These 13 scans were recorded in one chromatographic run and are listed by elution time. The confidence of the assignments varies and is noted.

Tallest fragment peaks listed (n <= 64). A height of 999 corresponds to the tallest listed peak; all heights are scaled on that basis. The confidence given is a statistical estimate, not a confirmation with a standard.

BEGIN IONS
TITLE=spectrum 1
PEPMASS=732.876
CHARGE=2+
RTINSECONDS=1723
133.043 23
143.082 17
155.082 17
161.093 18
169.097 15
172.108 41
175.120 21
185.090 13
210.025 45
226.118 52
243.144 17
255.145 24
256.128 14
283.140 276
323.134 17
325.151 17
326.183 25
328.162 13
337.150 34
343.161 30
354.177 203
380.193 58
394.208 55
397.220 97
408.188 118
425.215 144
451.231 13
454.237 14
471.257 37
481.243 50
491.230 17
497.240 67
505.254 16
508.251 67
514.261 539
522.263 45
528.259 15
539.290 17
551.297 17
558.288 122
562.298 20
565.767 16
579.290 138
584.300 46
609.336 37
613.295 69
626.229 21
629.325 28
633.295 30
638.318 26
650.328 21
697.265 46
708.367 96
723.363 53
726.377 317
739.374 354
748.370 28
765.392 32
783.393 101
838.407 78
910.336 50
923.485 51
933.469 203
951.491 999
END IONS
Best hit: IN(+0.98)NKSPAPGAPGQAAA, weak, 55%; or INN(+0.98)KSPAPGAPGQAAA, very weak, 30%; or another sequence or form, very weak, 15%
The fragments leave the site open.
From protein: RING-type E3 ubiquitin transferase (CHLRE_03g173900v5, A8IE95)
Species: Chlamydomonas reinhardtii
Precursor neutral mass: 1463.737 Da
Labelled peaks, taking the likeliest candidate: {"y_2": 161.093, "y_6": 514.261, "y_9": 739.374, "b_3": 343.161, "b_4": 471.257, "b_5": 558.288, "b_7": 726.377, "b_10": 951.491, "y_2-H2O": 143.082, "y_6-NH3": 497.240, "b_3-H2O": 325.151, "b_6-NH3": 638.318, "b_7-H2O": 708.367, "PG internal": 155.082, "PA internal": 169.097, "APG internal": 226.118, "NK internal": 243.144, "SPA internal": 256.128, "PGQ internal": 283.140, "GQAA internal": 328.162, "APGQ internal": 354.177, "PGAPG internal": 380.193, "PAPGA internal": 394.208, "PGQAA internal": 425.215, "PGAPGQ internal": 508.251}

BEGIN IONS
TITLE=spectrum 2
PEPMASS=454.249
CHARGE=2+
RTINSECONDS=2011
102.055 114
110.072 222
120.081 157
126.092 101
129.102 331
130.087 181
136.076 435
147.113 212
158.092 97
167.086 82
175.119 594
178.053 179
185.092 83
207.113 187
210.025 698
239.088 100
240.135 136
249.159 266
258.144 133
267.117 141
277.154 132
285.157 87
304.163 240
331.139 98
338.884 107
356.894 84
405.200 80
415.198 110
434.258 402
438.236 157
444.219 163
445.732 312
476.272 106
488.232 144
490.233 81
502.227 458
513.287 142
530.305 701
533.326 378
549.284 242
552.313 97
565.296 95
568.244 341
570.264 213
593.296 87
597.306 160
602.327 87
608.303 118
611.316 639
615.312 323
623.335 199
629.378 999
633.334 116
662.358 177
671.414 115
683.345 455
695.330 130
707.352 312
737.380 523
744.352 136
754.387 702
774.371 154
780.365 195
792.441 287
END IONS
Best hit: (+42.01)-KNFSLEK, strong, 85%; or another sequence or form, very weak, 15%
Matched intensity: 22%
Bonds covered: 4 of 6
From protein: Betaine lipid synthase (BTA1, Q6DN05)
Species: Chlamydomonas reinhardtii
Precursor neutral mass: 906.483 Da
Labelled peaks: {"y_1": 147.113, "y_4": 476.272, "y_5": 623.335, "y_6": 737.380, "b_2": 285.157, "y_1-H2O": 129.102, "y_1-NH3": 130.087, "y_2-H2O": 258.144, "b_3-NH3": 415.198, "b_4-NH3": 502.227, "b_5-NH3": 615.312, "b_6-NH3": 744.352, "prec-NH3++": 445.732, "Imm-E": 102.055, "Imm-F": 120.081}

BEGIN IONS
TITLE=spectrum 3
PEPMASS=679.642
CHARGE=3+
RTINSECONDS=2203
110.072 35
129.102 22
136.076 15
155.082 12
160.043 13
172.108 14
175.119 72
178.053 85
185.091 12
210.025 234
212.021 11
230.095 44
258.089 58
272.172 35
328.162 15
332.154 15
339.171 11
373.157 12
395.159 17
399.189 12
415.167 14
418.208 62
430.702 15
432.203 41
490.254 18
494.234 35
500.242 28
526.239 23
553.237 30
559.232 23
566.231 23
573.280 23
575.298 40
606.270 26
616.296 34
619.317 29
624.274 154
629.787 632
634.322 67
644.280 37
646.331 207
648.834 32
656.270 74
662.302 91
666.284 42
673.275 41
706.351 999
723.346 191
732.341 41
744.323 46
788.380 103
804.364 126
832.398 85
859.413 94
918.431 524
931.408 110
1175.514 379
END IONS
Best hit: GATHADAVHPC(+57.02)PDPAAYER picked at isotope +2, strong, 90%
Matched intensity: 48%
Bonds covered: 7 of 18
From protein: AB hydrolase-1 domain-containing protein (CHLRE_11g481250v5, A0A2K3D8Q3)
Species: Chlamydomonas reinhardtii
Precursor neutral mass: 2035.904 Da (M+2 peak)
Labelled peaks: {"y_1": 175.119, "y_6": 706.351, "y_8": 918.431, "y_10": 1175.514, "b_6": 553.237, "b_7": 624.274, "b_8": 723.346, "b_9++": 430.702, "PC(+57.02)-CO internal": 230.095, "PC(+57.02) internal": 258.089, "Imm-H": 110.072, "Imm-Y": 136.076}

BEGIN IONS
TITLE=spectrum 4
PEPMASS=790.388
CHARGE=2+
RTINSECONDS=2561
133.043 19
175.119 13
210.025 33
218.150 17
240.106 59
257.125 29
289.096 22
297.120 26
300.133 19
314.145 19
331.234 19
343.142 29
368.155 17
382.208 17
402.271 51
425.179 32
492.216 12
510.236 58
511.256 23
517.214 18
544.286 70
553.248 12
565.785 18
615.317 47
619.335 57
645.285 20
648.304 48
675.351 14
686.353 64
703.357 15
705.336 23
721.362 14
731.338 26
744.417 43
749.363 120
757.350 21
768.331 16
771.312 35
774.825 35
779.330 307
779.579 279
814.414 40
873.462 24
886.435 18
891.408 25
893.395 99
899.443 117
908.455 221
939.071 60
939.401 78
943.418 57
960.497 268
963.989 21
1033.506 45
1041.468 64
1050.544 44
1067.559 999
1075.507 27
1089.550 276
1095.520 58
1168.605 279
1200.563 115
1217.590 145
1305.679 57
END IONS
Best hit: LSC(+57.02)QESENEVALAK picked at isotope +2, strong, 90%
Matched intensity: 20%
Bonds covered: 8 of 13
From protein: Band 7 domain-containing protein (CHLRE_02g095080v5, A0A2K3E1N9)
Species: Chlamydomonas reinhardtii
Precursor neutral mass: 1578.761 Da (M+2 peak)
Labelled peaks: {"y_2": 218.150, "y_3": 331.234, "y_4": 402.271, "y_7": 744.417, "y_8": 873.462, "y_9": 960.497, "y_10": 1089.550, "y_11": 1217.590, "y_11-NH3": 1200.563, "b_3-H2O": 343.142, "Imm-C(cam)": 133.043}

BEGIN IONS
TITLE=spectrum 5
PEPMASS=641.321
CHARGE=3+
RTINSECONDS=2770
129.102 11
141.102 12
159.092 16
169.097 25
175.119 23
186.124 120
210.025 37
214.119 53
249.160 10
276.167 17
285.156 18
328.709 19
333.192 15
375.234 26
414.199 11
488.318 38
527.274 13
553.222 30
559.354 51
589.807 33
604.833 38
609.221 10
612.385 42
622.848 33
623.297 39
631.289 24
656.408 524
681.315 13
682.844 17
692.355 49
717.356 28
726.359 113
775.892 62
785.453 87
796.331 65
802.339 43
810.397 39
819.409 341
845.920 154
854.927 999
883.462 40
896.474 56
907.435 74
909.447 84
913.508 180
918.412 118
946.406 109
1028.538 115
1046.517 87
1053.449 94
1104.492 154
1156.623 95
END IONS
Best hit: NVASVSADKDQEPALVTR with a sodium ion in place of a proton (+21.982 Da); the site is not settled, strong, 90%
From protein: Glycerol-3-phosphate acyltransferase (CHLRE_06g273250v5, H9CTH0)
Species: Chlamydomonas reinhardtii
Precursor neutral mass: 1920.941 Da
Labelled peaks: {"y_1": 175.119, "y_2": 276.167, "y_3": 375.234, "y_4": 488.318, "y_5": 559.354, "y_6": 656.408, "y_6++": 328.709, "y_7": 785.453, "y_8": 913.508, "y_9": 1028.538, "y_10": 1156.623, "y_12++": 682.844, "y_13++": 726.359, "y_14++": 775.892, "y_15++": 819.409, "y_16++": 854.927, "b_2": 214.119, "b_3": 285.156, "y_13-H2O++": 717.356, "y_15-H2O++": 810.397, "y_16-H2O++": 845.920, "a_2": 186.124, "PA-CO internal": 141.102, "PA internal": 169.097}

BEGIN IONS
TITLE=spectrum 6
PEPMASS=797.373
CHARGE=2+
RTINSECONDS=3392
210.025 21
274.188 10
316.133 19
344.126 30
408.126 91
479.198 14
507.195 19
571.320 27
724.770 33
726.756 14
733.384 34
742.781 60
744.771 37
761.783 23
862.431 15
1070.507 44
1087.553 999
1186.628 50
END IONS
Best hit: M(+31.99)PM(+15.99)VPQQYPAEVR, weak, 40%; or another sequence or form, weak, 60%
Precursor neutral mass: 1592.731 Da
Labelled peaks: {"y_2": 274.188, "y_5": 571.320, "y_9": 1087.553, "y_10": 1186.628, "b_3": 408.126, "b_4": 507.195, "b_3-CH4SO": 344.126, "a_4": 479.198}

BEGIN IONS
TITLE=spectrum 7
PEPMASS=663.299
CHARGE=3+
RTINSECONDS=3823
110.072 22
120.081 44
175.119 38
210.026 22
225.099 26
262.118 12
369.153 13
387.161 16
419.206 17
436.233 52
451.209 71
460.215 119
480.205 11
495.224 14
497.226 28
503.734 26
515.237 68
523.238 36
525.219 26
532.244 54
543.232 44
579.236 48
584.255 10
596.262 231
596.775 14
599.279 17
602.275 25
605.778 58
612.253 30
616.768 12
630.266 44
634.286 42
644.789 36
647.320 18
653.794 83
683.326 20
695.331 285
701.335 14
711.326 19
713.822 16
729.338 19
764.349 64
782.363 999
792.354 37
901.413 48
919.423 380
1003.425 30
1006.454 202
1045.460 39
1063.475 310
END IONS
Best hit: unknown
Precursor neutral mass: 1986.875 Da

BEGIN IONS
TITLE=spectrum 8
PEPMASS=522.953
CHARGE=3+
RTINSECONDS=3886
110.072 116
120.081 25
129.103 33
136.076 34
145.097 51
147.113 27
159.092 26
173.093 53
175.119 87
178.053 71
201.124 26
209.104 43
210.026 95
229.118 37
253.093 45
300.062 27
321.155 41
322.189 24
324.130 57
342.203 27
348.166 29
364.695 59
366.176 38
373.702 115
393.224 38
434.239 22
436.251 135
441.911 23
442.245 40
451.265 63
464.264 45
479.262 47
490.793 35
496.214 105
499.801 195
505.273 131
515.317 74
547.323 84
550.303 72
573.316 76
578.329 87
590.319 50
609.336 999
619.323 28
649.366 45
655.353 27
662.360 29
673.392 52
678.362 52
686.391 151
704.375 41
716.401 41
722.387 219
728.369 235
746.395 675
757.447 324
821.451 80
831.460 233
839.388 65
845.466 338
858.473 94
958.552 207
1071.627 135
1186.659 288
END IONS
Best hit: TAAHDLLVHSALYR, very strong, 99%
Matched intensity: 62%
Bonds covered: 10 of 13
From protein: Uncharacterized protein (CHLRE_09g405500v5, A0A2K3DF70)
Species: Chlamydomonas reinhardtii
Precursor neutral mass: 1565.837 Da
Labelled peaks: {"y_1": 175.119, "y_3": 451.265, "y_5": 609.336, "y_6": 746.395, "y_6++": 373.702, "y_7": 845.466, "y_8": 958.552, "y_9": 1071.627, "y_10": 1186.659, "y_11++": 662.360, "y_11+++": 441.911, "b_2": 173.093, "b_5": 496.214, "b_7": 722.387, "b_8": 821.451, "y_2-NH3": 321.155, "y_3-NH3": 434.239, "y_4-NH3": 505.273, "y_6-H2O++": 364.695, "b_7-H2O": 704.375, "a_2": 145.097, "DL-CO internal": 201.124, "AH internal": 209.104, "DL internal": 229.118, "HD internal": 253.093, "AHD internal": 324.130, "DLL internal": 342.203, "HDL internal": 366.176, "HDLL internal": 479.262, "Imm-H": 110.072, "Imm-Y": 136.076}

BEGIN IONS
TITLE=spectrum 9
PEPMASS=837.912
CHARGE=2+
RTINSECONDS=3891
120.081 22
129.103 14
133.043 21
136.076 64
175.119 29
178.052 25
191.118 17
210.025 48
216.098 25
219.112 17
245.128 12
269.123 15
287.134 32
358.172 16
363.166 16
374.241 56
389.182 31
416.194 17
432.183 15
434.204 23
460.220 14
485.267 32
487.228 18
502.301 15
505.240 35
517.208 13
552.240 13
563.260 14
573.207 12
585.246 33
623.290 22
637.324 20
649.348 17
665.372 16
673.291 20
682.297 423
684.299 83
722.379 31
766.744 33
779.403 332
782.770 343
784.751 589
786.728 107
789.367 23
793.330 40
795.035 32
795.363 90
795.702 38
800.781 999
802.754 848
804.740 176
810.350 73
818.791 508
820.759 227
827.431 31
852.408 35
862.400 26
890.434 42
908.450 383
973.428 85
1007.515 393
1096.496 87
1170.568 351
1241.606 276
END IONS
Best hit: FASGAAYVEGGYQK(+27.99)AK, strong, 85%; or another sequence or form, very weak, 15%
Matched intensity: 30%
Bonds covered: 11 of 15
From protein: Uncharacterized protein (CHLRE_09g405500v5, A0A2K3DF70)
Species: Chlamydomonas reinhardtii
Precursor neutral mass: 1673.809 Da
Labelled peaks: {"y_3": 374.241, "y_4": 502.301, "y_5": 665.372, "y_6": 722.379, "y_7": 779.403, "y_8": 908.450, "y_9": 1007.515, "y_10": 1170.568, "y_11": 1241.606, "b_2": 219.112, "b_4": 363.166, "b_5": 434.204, "b_6": 505.240, "y_1-H2O": 129.103, "y_4-NH3": 485.267, "y_8-H2O": 890.434, "b_5-H2O": 416.194, "b_6-H2O": 487.228, "a_2": 191.118, "ASG internal": 216.098, "ASGA internal": 287.134, "Imm-F": 120.081, "Imm-Y": 136.076}

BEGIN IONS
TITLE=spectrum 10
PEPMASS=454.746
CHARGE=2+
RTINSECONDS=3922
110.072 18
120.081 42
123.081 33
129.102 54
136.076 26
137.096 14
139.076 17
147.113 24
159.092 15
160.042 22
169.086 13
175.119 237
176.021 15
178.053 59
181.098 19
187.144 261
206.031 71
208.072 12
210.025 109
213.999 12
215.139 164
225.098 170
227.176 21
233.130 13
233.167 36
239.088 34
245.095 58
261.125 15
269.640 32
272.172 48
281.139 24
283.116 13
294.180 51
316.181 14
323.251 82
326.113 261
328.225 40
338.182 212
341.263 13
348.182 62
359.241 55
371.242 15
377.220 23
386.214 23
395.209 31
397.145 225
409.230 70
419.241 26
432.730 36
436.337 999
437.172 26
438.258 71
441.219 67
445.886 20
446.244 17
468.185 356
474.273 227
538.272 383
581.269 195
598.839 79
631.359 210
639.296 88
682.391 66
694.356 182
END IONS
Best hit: TLLLAAC(+47.98)R, strong, 90%
Matched intensity: 32%
Bonds covered: 6 of 7
From protein: Alpha-1,3/1,6-mannosyltransferase ALG2 (CHLRE_02g095147v5, A0A2K3E1V4)
Species: Chlamydomonas reinhardtii
Precursor neutral mass: 907.477 Da
Labelled peaks: {"y_1": 175.119, "y_2": 326.113, "y_3": 397.145, "y_4": 468.185, "y_5": 581.269, "y_6": 694.356, "b_2": 215.139, "b_3": 328.225, "a_2": 187.144}

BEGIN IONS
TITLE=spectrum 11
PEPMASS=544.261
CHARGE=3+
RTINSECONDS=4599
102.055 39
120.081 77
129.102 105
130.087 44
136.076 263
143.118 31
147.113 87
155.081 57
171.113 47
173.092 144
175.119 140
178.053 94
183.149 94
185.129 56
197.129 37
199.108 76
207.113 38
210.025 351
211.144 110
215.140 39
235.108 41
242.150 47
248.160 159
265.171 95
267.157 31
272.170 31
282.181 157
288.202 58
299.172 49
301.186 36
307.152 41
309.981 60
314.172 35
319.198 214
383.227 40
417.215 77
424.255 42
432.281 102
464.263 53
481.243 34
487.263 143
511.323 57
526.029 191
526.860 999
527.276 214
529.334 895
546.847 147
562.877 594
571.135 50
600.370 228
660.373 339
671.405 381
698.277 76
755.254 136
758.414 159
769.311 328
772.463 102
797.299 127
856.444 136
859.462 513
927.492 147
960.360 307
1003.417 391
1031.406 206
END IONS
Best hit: no reliable match
Precursor neutral mass: 1629.761 Da

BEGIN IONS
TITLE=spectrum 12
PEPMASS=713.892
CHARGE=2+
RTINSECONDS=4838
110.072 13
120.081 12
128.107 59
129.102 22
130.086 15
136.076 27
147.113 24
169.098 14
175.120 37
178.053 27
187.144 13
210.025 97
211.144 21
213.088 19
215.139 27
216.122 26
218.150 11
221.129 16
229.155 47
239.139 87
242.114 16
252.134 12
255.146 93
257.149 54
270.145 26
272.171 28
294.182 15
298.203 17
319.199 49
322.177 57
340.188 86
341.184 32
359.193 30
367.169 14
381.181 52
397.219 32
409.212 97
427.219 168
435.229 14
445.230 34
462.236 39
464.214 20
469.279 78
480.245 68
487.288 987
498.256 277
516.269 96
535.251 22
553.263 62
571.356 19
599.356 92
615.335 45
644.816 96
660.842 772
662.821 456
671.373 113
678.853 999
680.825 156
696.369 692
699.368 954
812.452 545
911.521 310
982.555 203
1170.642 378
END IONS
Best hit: (+42.01)-LTTSAVLPDPATAK, strong, 85%; or another sequence or form, very weak, 15%
Matched intensity: 53%
Bonds covered: 9 of 13
From protein: Uncharacterized protein (CHLRE_05g241950v5, A8I528)
Species: Chlamydomonas reinhardtii
Precursor neutral mass: 1425.769 Da
Labelled peaks: {"y_1": 147.113, "y_2": 218.150, "y_3": 319.199, "y_5": 487.288, "y_7": 699.368, "y_8": 812.452, "y_9": 911.521, "y_10": 982.555, "y_12": 1170.642, "b_2": 257.149, "b_4": 445.230, "b_5": 516.269, "b_6": 615.335, "y_1-H2O": 129.102, "y_1-NH3": 130.086, "y_5-H2O": 469.279, "y_7-H2O++": 341.184, "b_2-H2O": 239.139, "b_3-H2O": 340.188, "b_4-H2O": 427.219, "b_5-H2O": 498.256, "a_1": 128.107, "a_2": 229.155, "PA internal": 169.098, "LP internal": 211.144, "PD internal": 213.088, "PAT-H2O internal": 252.134, "PAT internal": 270.145, "TSAV internal": 359.193, "PDPATA internal": 553.263}

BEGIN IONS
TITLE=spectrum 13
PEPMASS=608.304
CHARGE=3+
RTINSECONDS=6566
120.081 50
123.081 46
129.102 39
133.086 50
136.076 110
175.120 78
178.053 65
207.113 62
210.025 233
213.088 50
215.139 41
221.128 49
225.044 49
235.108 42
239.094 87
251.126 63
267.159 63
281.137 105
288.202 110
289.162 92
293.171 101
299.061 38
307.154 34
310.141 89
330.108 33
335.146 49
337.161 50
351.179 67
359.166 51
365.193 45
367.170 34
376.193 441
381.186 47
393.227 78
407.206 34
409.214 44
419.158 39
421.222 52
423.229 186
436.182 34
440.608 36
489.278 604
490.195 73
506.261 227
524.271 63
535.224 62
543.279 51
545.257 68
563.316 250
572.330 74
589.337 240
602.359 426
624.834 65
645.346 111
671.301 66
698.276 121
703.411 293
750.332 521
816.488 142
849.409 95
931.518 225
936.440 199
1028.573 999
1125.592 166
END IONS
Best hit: YAN(+0.98)GGAYPPDLTLISGGR, strong, 90%
Matched intensity: 52%
Bonds covered: 11 of 17
From protein: Cytochrome c1 (cyc1, Q9FQ96)
Species: Chlamydomonas reinhardtii
Precursor neutral mass: 1821.890 Da
Labelled peaks: {"y_1": 175.120, "y_3": 289.162, "y_4": 376.193, "y_5": 489.278, "y_6": 602.359, "y_7": 703.411, "y_8": 816.488, "y_9": 931.518, "y_10": 1028.573, "y_11++": 563.316, "b_2": 235.108, "b_7": 698.276, "y_4-NH3": 359.166, "y_6-NH3++": 293.171, "a_2": 207.113, "PD internal": 213.088, "LT internal": 215.139, "PPD internal": 310.141, "PPDLT internal": 524.271, "Imm-Y": 136.076}

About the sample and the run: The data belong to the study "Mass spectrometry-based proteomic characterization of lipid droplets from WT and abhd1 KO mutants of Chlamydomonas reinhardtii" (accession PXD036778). Species of origin: Chlamydomonas reinhardtii. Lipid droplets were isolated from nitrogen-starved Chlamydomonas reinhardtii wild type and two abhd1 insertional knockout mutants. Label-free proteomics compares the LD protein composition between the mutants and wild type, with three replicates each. Lipid droplets isolated by sucrose gradient flotation from French-press lysed N-starved cells, detergent and salt washed, trypsin digested, nanoLC-MS/MS on Q Exactive HF, label-free. The sample: material: isolated lipid droplets; treatment: nitrogen starvation; genotype: abhd1-1 knockout. The proteins had been digested by trypsin. The experiment used Q Exactive HF as its mass spectrometer.